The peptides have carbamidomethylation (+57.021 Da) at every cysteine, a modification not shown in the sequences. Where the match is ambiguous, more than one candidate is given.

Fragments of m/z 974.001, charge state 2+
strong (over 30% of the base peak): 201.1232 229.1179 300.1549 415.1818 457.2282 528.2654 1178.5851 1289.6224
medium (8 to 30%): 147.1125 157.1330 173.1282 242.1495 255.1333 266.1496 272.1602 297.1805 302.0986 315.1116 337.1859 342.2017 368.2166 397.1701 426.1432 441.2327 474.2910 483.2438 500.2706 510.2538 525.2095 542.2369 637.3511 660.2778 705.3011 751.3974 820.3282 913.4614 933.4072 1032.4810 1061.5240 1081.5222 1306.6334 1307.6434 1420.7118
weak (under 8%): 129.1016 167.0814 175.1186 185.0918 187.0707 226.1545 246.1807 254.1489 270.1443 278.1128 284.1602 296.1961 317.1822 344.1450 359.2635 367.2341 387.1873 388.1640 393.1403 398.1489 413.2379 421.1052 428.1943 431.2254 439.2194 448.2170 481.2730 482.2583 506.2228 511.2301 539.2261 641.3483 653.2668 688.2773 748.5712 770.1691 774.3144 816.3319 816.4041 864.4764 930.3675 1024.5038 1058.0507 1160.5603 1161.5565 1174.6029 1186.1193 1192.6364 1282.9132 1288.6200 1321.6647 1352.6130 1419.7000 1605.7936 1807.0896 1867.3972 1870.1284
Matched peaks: 147.1125 y1 | 246.1807 y2 | 359.2635 y3 | 474.2910 y4 | 637.3511 y5 | 751.3974 y6 | 864.4764 y7 | 1024.5038 y8 | 1081.5222 y9 | 1178.5851 y10 | 1306.6334 y11 | 1605.7936 y14 | 229.1179 b2 | 342.2017 b3 | 457.2282 b4 | 528.2654 b5 | 641.3483 b6 | 129.1016 y1-H2O | 1161.5565 y10-NH3 | 1289.6224 y11-NH3 | 439.2194 b4-H2O | 510.2538 b5-H2O | 201.1232 a2 | 500.2706 a5 | 187.0707 DA internal | 242.1495 IQ internal | 278.1128 NY internal | 300.1549 IDA internal | 315.1116 PGC internal | 388.1640 CIN internal | 393.1403 NYD internal | 413.2379 LIDA internal | 428.1943 PGCI internal | 506.2228 INYD internal | 542.2369 PGCIN internal | 705.3011 PGCINY internal | 1307.6434 y11 isotope
Possible sequences:
1. DLIDAIQPGCINYDLVK: 99%
Mods: only the fixed ones; Calculated monoisotopic mass: 1945.9819 Da; Explained intensity: 56%; From protein: Plastin-3 (PLS3, P13797); Position in protein: 557-573; Taxon: Homo sapiens; Precursor neutral mass: 1945.987 Da

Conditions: The material is from Homo sapiens. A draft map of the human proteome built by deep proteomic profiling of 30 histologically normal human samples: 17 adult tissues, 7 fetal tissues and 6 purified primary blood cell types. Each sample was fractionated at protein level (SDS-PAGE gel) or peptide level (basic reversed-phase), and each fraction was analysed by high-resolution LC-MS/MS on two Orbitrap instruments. Sample details: clinical group: histologically normal; time: adult; material: gallbladder; extract: basic reversed-phase peptide fractionation; method: basic reversed-phase fractionation, LTQ Orbitrap Elite; fraction: 15. Fragmentation was done with HCD.